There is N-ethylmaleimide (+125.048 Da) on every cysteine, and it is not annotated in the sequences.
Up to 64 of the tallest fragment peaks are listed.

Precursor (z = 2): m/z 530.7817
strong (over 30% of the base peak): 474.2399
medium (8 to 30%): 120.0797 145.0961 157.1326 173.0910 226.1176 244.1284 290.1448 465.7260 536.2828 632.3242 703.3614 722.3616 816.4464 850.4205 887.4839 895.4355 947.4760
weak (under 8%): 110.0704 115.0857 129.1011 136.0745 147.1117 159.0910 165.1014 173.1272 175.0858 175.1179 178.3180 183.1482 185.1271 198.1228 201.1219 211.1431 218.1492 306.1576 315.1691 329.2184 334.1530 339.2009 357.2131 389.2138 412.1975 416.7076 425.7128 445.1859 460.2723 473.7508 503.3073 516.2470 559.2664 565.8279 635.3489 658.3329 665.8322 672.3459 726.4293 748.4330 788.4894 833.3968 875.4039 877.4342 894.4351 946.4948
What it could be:
* IPQWFVN(deam)R | 99%
Molecular formula: C51H73N13O12 | Calculated monoisotopic mass: 1059.5502 Da | Precursor mass error: -1.2 ppm | Share of listed intensity explained: 57% | Backbone bonds with an ion: 7 of 7 | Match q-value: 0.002 | Protein match: 40S ribosomal protein s18 (FGENESH: predicted gene_2.380, A0A061AEQ7) | Species: Rhodotorula toruloides | Order taken from the database: none
Ion assignments: immonium F 120.0797, immonium W 159.0910, y1 175.1179, a2 183.1482, internal PQ-28 198.1228, b2 211.1431, internal PQ 226.1176, y2 290.1448, internal WF-28 306.1576, internal WF 334.1530, b3 339.2009, y3 389.2138, internal PQW 412.1975, y6^2 425.7128, y7-17^2 465.7260, y7^2 474.2399, y4 536.2828, internal PQWF 559.2664, internal PQWFV 658.3329, b5 672.3459, y5 722.3616, y6-17 833.3968, y6 850.4205, y7 947.4760

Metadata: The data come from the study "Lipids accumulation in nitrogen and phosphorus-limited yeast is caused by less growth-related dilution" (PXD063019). Species listed for the study: Yarrowia lipolytica and Rhodotorula toruloides. Conditions of this sample: strain: IFO0880; material: cells; method: label-free data-dependent acquisition, Orbitrap Fusion Lumos. Proteolysis was carried out with trypsin. Method used for fragmentation: HCD.